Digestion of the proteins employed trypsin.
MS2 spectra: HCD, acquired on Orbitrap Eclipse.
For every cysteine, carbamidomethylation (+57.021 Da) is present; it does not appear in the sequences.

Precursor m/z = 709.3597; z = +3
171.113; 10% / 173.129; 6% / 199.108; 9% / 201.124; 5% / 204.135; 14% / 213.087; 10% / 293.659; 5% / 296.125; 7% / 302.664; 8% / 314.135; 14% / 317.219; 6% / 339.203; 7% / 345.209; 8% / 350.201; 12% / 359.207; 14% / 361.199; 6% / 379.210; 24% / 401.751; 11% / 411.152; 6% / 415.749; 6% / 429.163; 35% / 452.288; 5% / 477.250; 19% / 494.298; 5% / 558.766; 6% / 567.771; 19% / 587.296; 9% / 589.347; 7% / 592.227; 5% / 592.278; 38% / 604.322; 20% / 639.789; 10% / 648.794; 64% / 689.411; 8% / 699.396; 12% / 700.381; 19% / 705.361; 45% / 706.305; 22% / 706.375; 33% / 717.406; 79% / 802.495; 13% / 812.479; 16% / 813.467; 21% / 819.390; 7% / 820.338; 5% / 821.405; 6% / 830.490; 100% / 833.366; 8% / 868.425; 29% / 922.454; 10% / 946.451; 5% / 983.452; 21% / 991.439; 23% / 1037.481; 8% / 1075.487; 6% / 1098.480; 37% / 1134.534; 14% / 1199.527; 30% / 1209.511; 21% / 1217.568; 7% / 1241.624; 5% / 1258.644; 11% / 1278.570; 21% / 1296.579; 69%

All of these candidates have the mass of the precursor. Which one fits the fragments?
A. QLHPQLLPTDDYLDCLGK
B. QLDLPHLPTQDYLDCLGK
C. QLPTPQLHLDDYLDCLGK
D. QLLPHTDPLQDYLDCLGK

Answer: A

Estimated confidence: secure, 99%
Peak annotations:
- int. LG, 171.113
- int. PT, 199.108
- y2+, 204.135
- b5-H2O++, 293.659
- int. PTD-H2O, 296.125
- b5++, 302.664
- int. PTD, 314.135
- y3+, 317.219
- int. PQL, 339.203
- b6-H2O++, 350.201
- b6++, 359.207
- b3-H2O+, 361.199
- b3+, 379.210
- b7++, 415.749
- int. PTDD, 429.163
- int. PQLL, 452.288
- y4+, 477.250
- b5-NH3+, 587.296
- int. PTDDY, 592.227
- y5+, 592.278
- b5+, 604.322
- y11-H2O++, 639.789
- y11++, 648.794
- a6+, 689.411
- b6-H2O+, 699.396
- b6-NH3+, 700.381
- y6+, 705.361
- b6+, 717.406
- a7+, 802.495
- b7-H2O+, 812.479
- b7-NH3+, 813.467
- b7+, 830.490
- y7+, 868.425
- y8+, 983.452
- y9+, 1098.480
- y10+, 1199.527
- b11-NH3+, 1241.624
- b11+, 1258.644
- y11-H2O+, 1278.570
- y11+, 1296.579
Likely co-fragmented peptide: KDEDAFLGDPDTDPDSFLK/3 at m/z 708.99, with y4+ 494.298, b6+ 706.305, y6+ 706.375, b7+ 819.390, y7+ 821.405, y8+ 922.454, b9+ 991.439, y9+ 1037.481, y10+ 1134.534